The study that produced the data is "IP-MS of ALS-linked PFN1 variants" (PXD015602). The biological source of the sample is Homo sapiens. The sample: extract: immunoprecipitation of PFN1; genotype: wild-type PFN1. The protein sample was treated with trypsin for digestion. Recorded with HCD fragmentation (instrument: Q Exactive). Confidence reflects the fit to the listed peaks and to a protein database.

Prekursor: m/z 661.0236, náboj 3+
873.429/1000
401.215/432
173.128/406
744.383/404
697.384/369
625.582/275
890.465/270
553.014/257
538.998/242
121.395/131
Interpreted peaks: y3 (401.215), y6 (744.383), y7 (873.429), b6 (697.384)
Peptide candidates:
1. QQLVEVIGQLEETLPER 0.90
Modifications: none; Precursor error: -1.9 ppm; Share of listed intensity explained: 58%; Bonds covered: 4 of 16; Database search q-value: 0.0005; Protein: Synemin (SYNM, O15061); Taxon: Homo sapiens